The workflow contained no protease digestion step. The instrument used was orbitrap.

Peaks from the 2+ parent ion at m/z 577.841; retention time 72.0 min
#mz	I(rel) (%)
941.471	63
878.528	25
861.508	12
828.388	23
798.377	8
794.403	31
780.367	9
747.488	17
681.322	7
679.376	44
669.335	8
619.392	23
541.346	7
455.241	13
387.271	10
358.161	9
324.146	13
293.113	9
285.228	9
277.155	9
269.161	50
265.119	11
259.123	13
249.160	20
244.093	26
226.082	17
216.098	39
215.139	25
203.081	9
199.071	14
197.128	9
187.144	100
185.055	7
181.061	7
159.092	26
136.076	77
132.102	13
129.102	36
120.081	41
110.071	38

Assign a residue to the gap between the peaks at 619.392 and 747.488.
The difference is 128.096, which corresponds to lysine (K), residue mass 128.095.

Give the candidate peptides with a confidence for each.
YLMKFLARL - high

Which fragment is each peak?
m/z 136.076: immonium Y
m/z 120.081: immonium F
m/z 878.528: y7+
m/z 619.392: y5+
m/z 249.160: a2+
m/z 747.488: y6+
m/z 132.102: y1+
m/z 861.508: y7-NH3+
m/z 277.155: b2+

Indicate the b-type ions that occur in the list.
b2.

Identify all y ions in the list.
y1, y5, y6 and y7.